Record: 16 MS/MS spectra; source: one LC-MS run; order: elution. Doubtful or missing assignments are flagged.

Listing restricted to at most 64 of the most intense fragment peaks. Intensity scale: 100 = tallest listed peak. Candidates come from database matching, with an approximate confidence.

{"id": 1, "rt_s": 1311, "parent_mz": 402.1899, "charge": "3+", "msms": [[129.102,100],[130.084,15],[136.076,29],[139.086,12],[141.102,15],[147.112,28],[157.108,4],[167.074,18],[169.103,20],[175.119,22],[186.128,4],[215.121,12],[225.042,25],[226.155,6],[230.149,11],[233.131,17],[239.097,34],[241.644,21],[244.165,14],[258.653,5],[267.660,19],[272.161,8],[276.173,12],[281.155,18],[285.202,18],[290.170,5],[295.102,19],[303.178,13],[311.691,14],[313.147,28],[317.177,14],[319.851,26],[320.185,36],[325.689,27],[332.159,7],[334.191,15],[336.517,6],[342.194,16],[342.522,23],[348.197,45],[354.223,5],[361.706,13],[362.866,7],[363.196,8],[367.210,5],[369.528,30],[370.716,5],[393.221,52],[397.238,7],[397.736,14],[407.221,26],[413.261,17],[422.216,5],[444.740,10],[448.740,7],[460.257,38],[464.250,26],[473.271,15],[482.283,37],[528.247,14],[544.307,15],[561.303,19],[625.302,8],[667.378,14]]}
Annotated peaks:
129.10 y1-H2O
130.08 y1-NH3
136.08 Imm-Y
147.11 y1
230.15 y2-CH4SO
241.64 b4-H3PO4++
285.20 b2
290.17 b5-H3PO4++
325.69 b6-H3PO4++
332.16 int(PAY)
369.53 parent-H3PO4+++
407.22 b7-H3PO4++
413.26 b3
464.25 y4-CH4SO
482.28 b4-H3PO4
528.25 y4
561.30 y5-CH4SO
625.30 y5
Putative IDs:
- RKQS(ph)PAYM(ox)K (99%)

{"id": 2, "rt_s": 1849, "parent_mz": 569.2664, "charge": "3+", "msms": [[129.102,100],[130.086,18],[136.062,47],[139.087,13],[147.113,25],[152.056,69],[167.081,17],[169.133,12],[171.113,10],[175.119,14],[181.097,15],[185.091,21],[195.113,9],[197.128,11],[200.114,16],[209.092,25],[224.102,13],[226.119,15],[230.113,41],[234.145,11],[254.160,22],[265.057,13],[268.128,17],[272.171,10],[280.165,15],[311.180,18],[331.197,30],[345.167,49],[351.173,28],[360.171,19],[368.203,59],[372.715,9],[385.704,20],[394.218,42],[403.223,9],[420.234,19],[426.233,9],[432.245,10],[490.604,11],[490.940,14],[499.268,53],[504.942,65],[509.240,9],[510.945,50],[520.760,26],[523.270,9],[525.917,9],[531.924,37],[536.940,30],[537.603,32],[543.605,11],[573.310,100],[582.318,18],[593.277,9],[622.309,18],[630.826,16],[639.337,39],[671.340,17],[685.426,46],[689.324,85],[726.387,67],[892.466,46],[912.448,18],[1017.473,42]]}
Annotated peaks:
129.10 y1-H2O
130.09 y1-NH3
147.11 y1
167.08 b2-H3PO4
234.15 y2
265.06 b2
268.13 b3-H3PO4
331.20 y3
345.17 y6++
432.25 y4
509.24 b9++
689.32 y6
1017.47 b9
Putative IDs:
- S(ph)PTPVKPTEPC(cam)TPSK (85%)
- SPT(ph)PVKPTEPC(cam)TPSK (15%)
Positional isomers that this scan does not fully resolve.

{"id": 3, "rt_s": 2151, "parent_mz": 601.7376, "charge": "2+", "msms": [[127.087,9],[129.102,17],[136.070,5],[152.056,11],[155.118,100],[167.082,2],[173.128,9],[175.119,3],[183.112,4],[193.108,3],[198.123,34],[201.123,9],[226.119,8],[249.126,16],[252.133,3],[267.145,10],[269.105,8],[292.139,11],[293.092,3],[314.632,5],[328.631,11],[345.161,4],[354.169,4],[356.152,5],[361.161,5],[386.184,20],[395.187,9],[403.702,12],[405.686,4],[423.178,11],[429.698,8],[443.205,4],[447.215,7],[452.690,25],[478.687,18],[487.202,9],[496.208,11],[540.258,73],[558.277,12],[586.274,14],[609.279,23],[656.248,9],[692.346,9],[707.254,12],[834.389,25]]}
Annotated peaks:
175.12 y1
198.12 b2-H3PO4
496.21 b4
609.28 y5-H3PO4
707.25 y5
Putative IDs:
- KS(ph)SLMFS(ph)SR (45%)
- KS(ph)SLMFSS(ph)R (40%)
Positional isomers that this scan does not fully resolve.

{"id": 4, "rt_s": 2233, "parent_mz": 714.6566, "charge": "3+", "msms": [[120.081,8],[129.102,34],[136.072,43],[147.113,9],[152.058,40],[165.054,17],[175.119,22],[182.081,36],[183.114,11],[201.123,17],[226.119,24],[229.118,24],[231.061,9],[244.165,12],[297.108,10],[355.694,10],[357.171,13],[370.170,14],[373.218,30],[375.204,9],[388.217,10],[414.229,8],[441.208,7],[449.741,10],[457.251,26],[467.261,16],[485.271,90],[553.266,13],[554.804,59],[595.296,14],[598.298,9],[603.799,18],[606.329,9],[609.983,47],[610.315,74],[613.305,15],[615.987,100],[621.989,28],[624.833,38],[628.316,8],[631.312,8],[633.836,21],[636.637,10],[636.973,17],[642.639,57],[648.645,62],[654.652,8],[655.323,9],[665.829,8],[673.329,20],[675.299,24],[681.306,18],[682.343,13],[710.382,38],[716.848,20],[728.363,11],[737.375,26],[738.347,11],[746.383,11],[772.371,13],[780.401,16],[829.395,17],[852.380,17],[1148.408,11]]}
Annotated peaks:
129.10 y1-H2O
147.11 y1
201.12 a2
229.12 b2
355.69 y7++
388.22 y4
467.26 y5-H2O
485.27 y5
673.33 y13-H3PO4++
710.38 y7
716.85 y14-H3PO4++
829.40 y16-H3PO4++
Putative IDs:
- LDTGPQSLS(ph)GKST(ph)PQPPSGK (40%)
- LDTGPQSLS(ph)GKS(ph)TPQPPSGK (20%)
- LDTGPQSLSGKS(ph)T(ph)PQPPSGK (20%)
- LDTGPQS(ph)LSGKST(ph)PQPPSGK (5%)
Positional isomers that this scan does not fully resolve.

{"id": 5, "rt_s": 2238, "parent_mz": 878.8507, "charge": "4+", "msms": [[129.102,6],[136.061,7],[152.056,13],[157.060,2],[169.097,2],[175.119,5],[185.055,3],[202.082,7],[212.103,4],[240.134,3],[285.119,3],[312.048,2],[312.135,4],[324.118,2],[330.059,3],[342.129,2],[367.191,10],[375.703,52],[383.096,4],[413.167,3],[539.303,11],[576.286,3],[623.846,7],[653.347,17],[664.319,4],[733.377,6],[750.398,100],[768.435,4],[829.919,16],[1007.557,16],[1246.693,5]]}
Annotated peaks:
175.12 y1
185.06 b2-NH3
202.08 b2
212.10 int(PN)
285.12 b3-H3PO4
367.19 y7-NH3++
375.70 y7++
383.10 b3
539.30 y5
576.29 int(PNGGHI)
653.35 y6
733.38 y7-NH3
750.40 y7
Putative IDs:
- SNT(ph)PMGDKDDDDDDDADEKMQSSGIPNGGHIR (55%)

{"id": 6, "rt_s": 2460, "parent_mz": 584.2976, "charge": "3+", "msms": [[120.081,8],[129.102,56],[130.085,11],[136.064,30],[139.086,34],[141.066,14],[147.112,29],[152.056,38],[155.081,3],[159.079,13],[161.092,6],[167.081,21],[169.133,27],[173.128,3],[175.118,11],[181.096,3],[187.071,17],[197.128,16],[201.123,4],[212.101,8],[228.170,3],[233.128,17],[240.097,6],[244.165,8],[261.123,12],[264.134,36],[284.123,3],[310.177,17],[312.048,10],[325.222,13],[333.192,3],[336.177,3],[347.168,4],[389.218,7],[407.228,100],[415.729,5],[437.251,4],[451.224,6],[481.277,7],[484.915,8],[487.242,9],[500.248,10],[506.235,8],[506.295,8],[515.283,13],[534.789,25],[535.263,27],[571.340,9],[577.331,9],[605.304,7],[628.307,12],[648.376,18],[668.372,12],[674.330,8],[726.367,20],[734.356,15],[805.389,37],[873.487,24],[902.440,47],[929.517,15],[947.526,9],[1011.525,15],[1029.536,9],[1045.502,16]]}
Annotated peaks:
129.10 y1-H2O
130.09 y1-NH3
147.11 y1
159.08 a2
187.07 b2
310.18 y2
325.22 int(PVK)
389.22 y3-H2O
407.23 y3
437.25 y8++
506.30 y4
577.33 y5
628.31 y11++
648.38 y6
726.37 y13++
873.49 y8
1029.54 y10-H3PO4
Putative IDs:
- ADIPVKSS(ph)PQAAVPYK (85%)
- ADIPVKS(ph)SPQAAVPYK (10%)
Positional isomers that this scan does not fully resolve.

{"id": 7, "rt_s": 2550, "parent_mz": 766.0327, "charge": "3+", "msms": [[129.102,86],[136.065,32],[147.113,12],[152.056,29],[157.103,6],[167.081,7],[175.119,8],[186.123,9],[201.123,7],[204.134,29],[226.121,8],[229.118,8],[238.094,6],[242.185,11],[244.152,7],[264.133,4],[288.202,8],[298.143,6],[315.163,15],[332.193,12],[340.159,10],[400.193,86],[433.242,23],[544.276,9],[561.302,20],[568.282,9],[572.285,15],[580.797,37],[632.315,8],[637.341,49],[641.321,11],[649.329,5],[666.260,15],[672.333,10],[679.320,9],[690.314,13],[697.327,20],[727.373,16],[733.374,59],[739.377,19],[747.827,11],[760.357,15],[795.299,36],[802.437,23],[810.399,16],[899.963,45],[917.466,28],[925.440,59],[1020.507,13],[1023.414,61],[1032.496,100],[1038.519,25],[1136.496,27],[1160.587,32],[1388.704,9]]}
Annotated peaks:
129.10 y1-H2O
147.11 y1
186.12 y2-H2O
201.12 int(LD-CO)
204.13 y2
229.12 int(LD)
242.19 int(LK)
315.16 y3-NH3
332.19 y3
400.19 b4-H3PO4
433.24 y4
544.28 y5-NH3
561.30 y5
568.28 b6-H3PO4
572.29 y10-NH3++
580.80 y10++
637.34 y11++
641.32 b12-H3PO4++
666.26 b6
672.33 y6-NH3
690.31 b12++
697.33 b7-H3PO4
733.37 parent-H3PO4+++
747.83 b13++
760.36 parent-NH3+++
795.30 b7
802.44 y7
899.96 y16++
917.47 y8
925.44 b9-H3PO4
1023.41 b9
1032.50 y9
1038.52 b10-H3PO4
1136.50 b10
1160.59 y10
1388.70 y12
Putative IDs:
- RSSS(ph)PAELDLKDDLQQTQGK (75%)
- RS(ph)SSPAELDLKDDLQQTQGK (10%)
- RSS(ph)SPAELDLKDDLQQTQGK (10%)
Positional isomers that this scan does not fully resolve.

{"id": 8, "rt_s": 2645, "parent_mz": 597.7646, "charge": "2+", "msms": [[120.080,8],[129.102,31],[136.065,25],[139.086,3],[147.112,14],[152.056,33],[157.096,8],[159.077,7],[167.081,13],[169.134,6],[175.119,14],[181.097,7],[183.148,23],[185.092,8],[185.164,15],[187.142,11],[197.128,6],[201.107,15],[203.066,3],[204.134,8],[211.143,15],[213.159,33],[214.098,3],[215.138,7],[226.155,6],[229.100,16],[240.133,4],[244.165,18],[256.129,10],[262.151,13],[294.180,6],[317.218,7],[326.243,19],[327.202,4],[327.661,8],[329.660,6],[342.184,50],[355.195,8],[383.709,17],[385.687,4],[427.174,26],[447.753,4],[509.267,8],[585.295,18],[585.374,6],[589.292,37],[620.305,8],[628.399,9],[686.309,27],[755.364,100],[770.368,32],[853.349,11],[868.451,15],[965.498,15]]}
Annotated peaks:
175.12 y1
201.11 a2
229.10 b2
262.15 y2
329.66 y6-H3PO4++
342.18 b3
427.17 y7++
589.29 y5
755.36 y7-H3PO4
853.35 y7
868.45 y8-H3PO4
965.50 y9-H3PO4
Putative IDs:
- MPLPS(ph)PTESR (99%)

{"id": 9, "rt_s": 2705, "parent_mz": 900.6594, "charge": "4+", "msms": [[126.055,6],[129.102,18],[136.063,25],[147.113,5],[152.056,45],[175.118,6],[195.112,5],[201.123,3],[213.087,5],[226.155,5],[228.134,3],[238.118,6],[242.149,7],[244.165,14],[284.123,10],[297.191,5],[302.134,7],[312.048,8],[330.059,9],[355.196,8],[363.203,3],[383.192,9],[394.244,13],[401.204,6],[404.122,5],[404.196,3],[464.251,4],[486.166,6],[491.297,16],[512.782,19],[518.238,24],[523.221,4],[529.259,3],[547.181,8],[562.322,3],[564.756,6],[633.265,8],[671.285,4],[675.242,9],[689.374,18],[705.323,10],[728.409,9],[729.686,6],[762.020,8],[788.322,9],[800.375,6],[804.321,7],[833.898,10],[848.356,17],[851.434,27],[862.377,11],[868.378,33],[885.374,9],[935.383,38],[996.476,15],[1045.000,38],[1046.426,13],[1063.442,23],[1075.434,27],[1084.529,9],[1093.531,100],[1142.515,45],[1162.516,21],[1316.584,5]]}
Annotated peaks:
129.10 y1-H2O
147.11 y1
195.11 int(PP)
213.09 b2-H2O
226.16 y2-H2O
228.13 int(VQ)
242.15 int(LQ)
244.17 y2
284.12 b3-H2O
297.19 int(PAK)
302.13 b3
363.20 int(PPPA)
383.19 b4-H2O
394.24 int(PPAK)
401.20 b4
404.12 int(QC(cam)D)
404.20 y3
491.30 int(PPPAK)
518.24 y5
523.22 y10-H2O++
529.26 b5
633.27 y6
671.29 b6-H2O
762.02 y22+++
804.32 b7
848.36 y8
885.37 b8-H2O
935.38 y9
996.48 y20-H3PO4++
1045.00 y21-H3PO4++
1046.43 y10-NH3
1063.44 y10
1075.43 b10
1093.53 y22-H3PO4++
1142.52 y22++
1162.52 y11
1316.58 b12
Putative IDs:
- ETAVQC(cam)DVGDLQPPPAKPAS(ph)PAQVQSSQDGGC(cam)PK (99%)

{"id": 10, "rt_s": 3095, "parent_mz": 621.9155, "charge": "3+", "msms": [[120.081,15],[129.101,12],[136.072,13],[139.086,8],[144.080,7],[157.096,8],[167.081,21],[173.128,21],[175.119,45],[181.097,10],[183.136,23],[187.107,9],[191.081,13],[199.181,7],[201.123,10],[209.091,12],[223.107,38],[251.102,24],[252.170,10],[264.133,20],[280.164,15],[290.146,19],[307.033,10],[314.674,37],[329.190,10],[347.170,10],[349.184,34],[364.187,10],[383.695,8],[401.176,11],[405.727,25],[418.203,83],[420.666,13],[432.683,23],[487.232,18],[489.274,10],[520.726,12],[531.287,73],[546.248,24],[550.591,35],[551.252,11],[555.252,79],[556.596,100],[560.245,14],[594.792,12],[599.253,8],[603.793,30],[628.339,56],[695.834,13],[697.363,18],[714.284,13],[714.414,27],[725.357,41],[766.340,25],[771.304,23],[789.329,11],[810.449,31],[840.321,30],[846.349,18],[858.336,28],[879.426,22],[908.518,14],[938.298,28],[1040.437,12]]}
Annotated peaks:
173.13 int(SL-CO)
175.12 y1
181.10 a2
191.08 b2-H2O
201.12 int(SL)
209.09 b2
290.15 y2
314.67 y5++
349.18 y6-H3PO4++
401.18 y3-NH3
405.73 y7-H3PO4++
418.20 y3
531.29 y4
599.25 b6-H3PO4
603.79 y11-H3PO4++
628.34 y5
695.83 y13-H3PO4++
697.36 y6-H3PO4
714.28 b7-H3PO4
771.30 b8-H3PO4
810.45 y7-H3PO4
858.34 b9-H3PO4
938.30 b9-H2O
Putative IDs:
- (pyro)-QPS(ph)PSHDGSLS(ph)PLQDR (90%)
- (pyro)-QPSPS(ph)HDGSLS(ph)PLQDR (5%)
Positional isomers that this scan does not fully resolve.

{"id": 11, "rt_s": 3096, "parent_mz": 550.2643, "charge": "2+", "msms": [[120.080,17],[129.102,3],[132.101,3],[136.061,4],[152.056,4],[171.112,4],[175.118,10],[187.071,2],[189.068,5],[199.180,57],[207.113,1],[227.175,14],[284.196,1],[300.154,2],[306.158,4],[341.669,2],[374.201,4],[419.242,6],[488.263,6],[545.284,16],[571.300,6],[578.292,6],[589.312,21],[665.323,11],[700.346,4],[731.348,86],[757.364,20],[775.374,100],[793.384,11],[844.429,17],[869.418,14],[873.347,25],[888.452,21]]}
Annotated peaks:
171.11 int(LG)
175.12 y1
187.07 int(GE)
199.18 a2
227.18 b2
284.20 b3
300.15 int(LGE)
306.16 y2
419.24 y3
488.26 y4-H3PO4
589.31 y5-H3PO4
775.37 y7-H3PO4
873.35 y7
888.45 y8-H3PO4
Putative IDs:
- ILGETS(ph)LMR (90%)
- ILGET(ph)SLMR (5%)
Positional isomers that this scan does not fully resolve.

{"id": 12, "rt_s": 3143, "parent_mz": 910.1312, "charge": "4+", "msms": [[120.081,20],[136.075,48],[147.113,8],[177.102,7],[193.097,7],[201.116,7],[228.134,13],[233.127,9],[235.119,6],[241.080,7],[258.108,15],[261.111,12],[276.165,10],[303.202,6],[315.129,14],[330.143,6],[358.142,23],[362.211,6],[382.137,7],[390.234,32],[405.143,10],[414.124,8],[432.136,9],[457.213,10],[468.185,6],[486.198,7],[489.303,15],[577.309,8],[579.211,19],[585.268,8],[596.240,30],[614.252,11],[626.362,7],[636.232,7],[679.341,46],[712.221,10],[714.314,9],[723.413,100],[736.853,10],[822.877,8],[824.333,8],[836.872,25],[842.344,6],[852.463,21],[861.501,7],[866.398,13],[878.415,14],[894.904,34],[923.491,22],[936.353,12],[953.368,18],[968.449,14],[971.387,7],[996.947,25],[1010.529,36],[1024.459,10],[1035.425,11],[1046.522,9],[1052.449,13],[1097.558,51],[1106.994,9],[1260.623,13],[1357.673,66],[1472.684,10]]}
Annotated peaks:
120.08 Imm-F
136.08 Imm-Y
147.11 y1
228.13 int(VQ)
235.12 int(PH)
258.11 int(QE)
303.20 y3
315.13 int(QEG)
330.14 b4
358.14 int(PME)
362.21 y7++
390.23 y4
457.21 int(PMEV)
486.20 b6-H3PO4
489.30 y5
577.31 int(PHVSGV)
585.27 int(PMEVQ)
614.25 b7-H3PO4
626.36 y6
679.34 y13++
712.22 b7
714.31 int(PMEVQE)
723.41 y7
736.85 y14++
822.88 y16++
842.34 b9-H3PO4
852.46 y8
866.40 y17++
894.90 y18++
923.49 y9
968.45 y19++
971.39 b10-H3PO4
996.95 y20++
1010.53 y10
1097.56 y11
1106.99 y22++
1260.62 y12
1357.67 y13
1472.68 y14
Putative IDs:
- QGSGS(ph)SQPMEVQEGYGFGSGDDPYSSAEPHVSGVK (45%)
- QGSGSS(ph)QPMEVQEGYGFGSGDDPYSSAEPHVSGVK (30%)
- QGS(ph)GSSQPMEVQEGYGFGSGDDPYSSAEPHVSGVK (20%)
Positional isomers that this scan does not fully resolve.

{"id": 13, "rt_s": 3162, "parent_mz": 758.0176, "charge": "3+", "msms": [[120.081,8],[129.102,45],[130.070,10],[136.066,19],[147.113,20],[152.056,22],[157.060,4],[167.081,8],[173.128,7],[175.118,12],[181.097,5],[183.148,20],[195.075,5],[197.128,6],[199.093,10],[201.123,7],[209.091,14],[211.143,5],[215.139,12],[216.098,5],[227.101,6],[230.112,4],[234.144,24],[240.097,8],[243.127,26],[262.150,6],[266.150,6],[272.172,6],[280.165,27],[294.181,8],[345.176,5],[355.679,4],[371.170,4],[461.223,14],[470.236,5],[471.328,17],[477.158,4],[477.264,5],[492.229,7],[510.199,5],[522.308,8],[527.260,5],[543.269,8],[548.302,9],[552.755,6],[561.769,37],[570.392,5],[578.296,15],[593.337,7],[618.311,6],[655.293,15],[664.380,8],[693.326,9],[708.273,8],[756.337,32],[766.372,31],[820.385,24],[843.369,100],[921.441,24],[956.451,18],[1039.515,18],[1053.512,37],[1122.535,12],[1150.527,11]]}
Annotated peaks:
129.10 y1-H2O
147.11 y1
173.13 int(LS-CO)
183.15 int(PL-CO)
197.13 int(TI-H2O)
201.12 int(LS)
209.09 b2-NH3
211.14 int(PL)
215.14 int(TI)
230.11 int(QT)
234.14 y2
345.18 y3-H2O
492.23 y4
527.26 y9++
561.77 y10-H3PO4++
578.30 b5-H2O
618.31 y11-H3PO4++
655.29 y5
693.33 b6-NH3
756.34 y6
820.39 b7-H2O
843.37 y7
921.44 b8-H2O
956.45 y8
1053.51 y9
1122.54 y10-H3PO4
Putative IDs:
- QPLEQNQTIS(ph)PLSTYEESK (98%)

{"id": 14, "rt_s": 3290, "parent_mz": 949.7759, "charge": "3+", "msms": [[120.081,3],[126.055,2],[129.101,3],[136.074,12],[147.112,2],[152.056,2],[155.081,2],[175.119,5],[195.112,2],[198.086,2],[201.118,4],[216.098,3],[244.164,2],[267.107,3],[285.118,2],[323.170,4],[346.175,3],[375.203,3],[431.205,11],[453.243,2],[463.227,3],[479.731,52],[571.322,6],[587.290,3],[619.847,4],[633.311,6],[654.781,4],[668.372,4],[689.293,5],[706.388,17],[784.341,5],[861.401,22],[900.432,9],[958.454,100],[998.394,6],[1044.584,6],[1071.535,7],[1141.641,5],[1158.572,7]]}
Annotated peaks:
120.08 Imm-F
136.07 Imm-Y
175.12 y1
195.11 int(PP)
198.09 int(NT-H2O)
216.10 int(NT)
346.18 b3-H2O
431.21 y7++
479.73 y8++
633.31 y5
861.40 y7
900.43 y16++
958.45 y8
1071.54 y9
1158.57 y10
Putative IDs:
- LSYPPHSVS(ph)PTDINTSLPPMSSFHR (60%)
- LSYPPHS(ph)VSPTDINTSLPPMSSFHR (20%)
- LS(ph)YPPHSVSPTDINTSLPPMSSFHR (5%)
Positional isomers that this scan does not fully resolve.

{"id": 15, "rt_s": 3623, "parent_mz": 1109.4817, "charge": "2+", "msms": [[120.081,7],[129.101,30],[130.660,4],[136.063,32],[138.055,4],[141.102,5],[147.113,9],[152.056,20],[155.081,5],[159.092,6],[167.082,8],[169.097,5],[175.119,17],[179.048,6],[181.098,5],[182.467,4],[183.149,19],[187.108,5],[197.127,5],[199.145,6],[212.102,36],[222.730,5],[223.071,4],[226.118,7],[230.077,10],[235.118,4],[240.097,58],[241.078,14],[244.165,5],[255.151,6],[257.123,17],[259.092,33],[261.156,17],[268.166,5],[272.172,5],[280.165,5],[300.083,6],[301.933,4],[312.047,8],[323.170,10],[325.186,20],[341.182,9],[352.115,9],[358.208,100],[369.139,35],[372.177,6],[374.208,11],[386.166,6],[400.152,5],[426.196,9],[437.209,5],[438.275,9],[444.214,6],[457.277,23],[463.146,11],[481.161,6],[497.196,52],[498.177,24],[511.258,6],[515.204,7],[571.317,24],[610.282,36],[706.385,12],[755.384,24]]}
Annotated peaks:
120.08 Imm-F
129.10 y1-H2O
147.11 y1
197.13 int(VP)
212.10 int(PN)
240.10 b2-NH3
257.12 b2
259.09 int(EE)
261.16 y2
341.18 y3-NH3
358.21 y3
369.14 b3-NH3
372.18 int(EEL)
374.21 int(PIY)
386.17 b3
426.20 int(DVPN)
457.28 y4
497.20 b4-H2O
498.18 b4-NH3
515.20 b4
610.28 b5-H2O
Putative IDs:
- QQEELPIYS(ph)SDFEDVPNK (50%)
- QQEELPIYSS(ph)DFEDVPNK (35%)
- QQEELPIY(ph)SSDFEDVPNK (10%)
Positional isomers that this scan does not fully resolve.

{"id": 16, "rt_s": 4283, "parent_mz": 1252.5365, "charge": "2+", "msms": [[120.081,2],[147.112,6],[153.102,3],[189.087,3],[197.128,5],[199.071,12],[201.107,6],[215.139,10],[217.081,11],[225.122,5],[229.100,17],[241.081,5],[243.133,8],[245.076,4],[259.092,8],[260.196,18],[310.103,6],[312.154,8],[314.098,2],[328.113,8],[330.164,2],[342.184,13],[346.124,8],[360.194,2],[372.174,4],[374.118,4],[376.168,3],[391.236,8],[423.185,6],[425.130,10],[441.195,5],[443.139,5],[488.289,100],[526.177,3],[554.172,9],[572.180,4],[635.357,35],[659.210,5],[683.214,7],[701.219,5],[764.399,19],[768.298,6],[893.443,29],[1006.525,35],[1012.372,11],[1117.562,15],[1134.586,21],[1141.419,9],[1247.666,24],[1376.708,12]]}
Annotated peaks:
120.08 Imm-F
147.11 y1
189.09 int(SE-CO)
199.07 int(SE-H2O)
201.11 int(PM-CO)
215.14 a2
217.08 int(SE)
225.12 b2-H2O
229.10 int(PM)
241.08 int(EE-H2O)
243.13 b2
245.08 int(ED)
259.09 int(EE)
260.20 y2
312.15 b3-H2O
328.11 int(SEE-H2O)
330.16 b3
342.18 int(PML)
346.12 int(SEE)
372.17 int(EEL)
374.12 int(EDE)
376.17 int(FPM)
391.24 y3
441.20 b4-H2O
488.29 y4
635.36 y5
764.40 y6
893.44 y7
1006.53 y8
1117.56 y9-NH3
1134.59 y9
1247.67 y10
1376.71 y11
Putative IDs:
- ELSEES(ph)EDEELQLEEFPMLK (90%)
- ELS(ph)EESEDEELQLEEFPMLK (5%)
Positional isomers that this scan does not fully resolve.

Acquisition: The sample analysed here came from Homo sapiens. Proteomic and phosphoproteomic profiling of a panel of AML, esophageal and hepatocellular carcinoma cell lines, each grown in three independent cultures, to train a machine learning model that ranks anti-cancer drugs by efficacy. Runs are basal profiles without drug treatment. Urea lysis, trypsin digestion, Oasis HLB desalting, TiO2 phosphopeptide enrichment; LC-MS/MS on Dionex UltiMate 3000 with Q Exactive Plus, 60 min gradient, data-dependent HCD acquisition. The sample: material: cancer cell line. The protease here was trypsin. Acquisition instrument: Q Exactive Plus.